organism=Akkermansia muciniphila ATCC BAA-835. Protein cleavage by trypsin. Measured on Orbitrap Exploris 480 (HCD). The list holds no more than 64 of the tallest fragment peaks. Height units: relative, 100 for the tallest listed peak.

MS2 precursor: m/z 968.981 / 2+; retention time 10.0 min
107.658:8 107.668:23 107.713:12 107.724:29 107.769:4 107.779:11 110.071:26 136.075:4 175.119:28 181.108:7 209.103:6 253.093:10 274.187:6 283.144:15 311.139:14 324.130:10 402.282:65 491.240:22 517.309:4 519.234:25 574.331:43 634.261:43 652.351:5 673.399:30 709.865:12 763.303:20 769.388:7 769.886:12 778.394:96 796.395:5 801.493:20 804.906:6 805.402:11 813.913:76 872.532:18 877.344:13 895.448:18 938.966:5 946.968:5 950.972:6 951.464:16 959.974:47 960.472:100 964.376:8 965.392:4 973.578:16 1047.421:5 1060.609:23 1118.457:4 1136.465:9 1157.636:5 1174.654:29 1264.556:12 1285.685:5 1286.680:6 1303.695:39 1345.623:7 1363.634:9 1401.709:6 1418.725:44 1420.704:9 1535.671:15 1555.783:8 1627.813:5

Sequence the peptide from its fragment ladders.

The precursor sits at m/z 968.981 with charge 2+, so the neutral mass is 1935.947 Da.

Start at 19.018 (water plus a proton) and follow the y series from the C-terminus:
y1 175.119: +156.101 = R
y2 274.187: +99.068 = V
y3 402.282: +128.095 = K
y4 517.309: +115.027 = D
y5 574.331: +57.022 = G
y6 673.399: +99.068 = V
y7 801.493: +128.094 = K
y8 872.532: +71.039 = A
y9 973.578: +101.046 = T
y10 1060.609: +87.031 = S
y11 1174.654: +114.045 = N
y12 1303.695: +129.041 = E
y13 1418.725: +115.030 = D
y14 1555.783: +137.058 = H
From: last y ion; to: whole peptide (MH+); difference: 381.17 = an unread stretch

b ladder (N-terminus first), start = proton (1.007):
b2 311.139: +310.132 = a gap consistent with F + Y
b4 519.234: +208.095 = a gap consistent with A + H
b5 634.261: +115.027 = D
b6 763.303: +129.042 = E
b7 877.344: +114.041 = N
b8 964.376: +87.032 = S
b10 1136.465: +172.089 = a gap consistent with A + T
b11 1264.556: +128.091 = K
b12 1363.634: +99.078 = V
b14 1535.671: +172.037 = a gap consistent with D + G
Going from the last b ion to the whole peptide (MH+ minus water): 383.27 = an unread stretch

Across the two ladders, b 311.139 to the complement of y 1555.783: 71.04 = A

These steps get as far as {310.132}AHDENSTAKVGDKVR, leaving the gaps open.

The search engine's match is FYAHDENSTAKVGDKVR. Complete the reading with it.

FY accounts for the 310.132 gap (calc. 310.132).
The whole peptide comes to 1935.944 Da, against 1935.947 measured.

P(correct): 99%
Peaks accounted for: imm(H) at 110.071; imm(Y) at 136.075; y1 at 175.119; AH-CO internal at 181.108; AH internal at 209.103; HD internal at 253.093; y2 at 274.187; a2 at 283.144; b2 at 311.139; AHD internal at 324.130; y3 at 402.282; a4 at 491.240; y4 at 517.309; b4 at 519.234; y5 at 574.331; b5 at 634.261; y12++ at 652.351; y6 at 673.399; y13++ at 709.865; b6 at 763.303; y14-H2O++ at 769.388; y14-NH3++ at 769.886; y14++ at 778.394; y7 at 801.493; y15-H2O++ at 804.906; y15-NH3++ at 805.402; y15++ at 813.913; y8 at 872.532; b7 at 877.344; y16++ at 895.448; p-H2O++ at 959.974; p-NH3++ at 960.472; b8 at 964.376; y9 at 973.578; b9-H2O at 1047.421; y10 at 1060.609; b10-H2O at 1118.457; b10 at 1136.465; y11-NH3 at 1157.636; y11 at 1174.654; b11 at 1264.556; y12-H2O at 1285.685; y12-NH3 at 1286.680; y12 at 1303.695; b12-H2O at 1345.623; b12 at 1363.634; y13 at 1418.725; b14 at 1535.671; y14 at 1555.783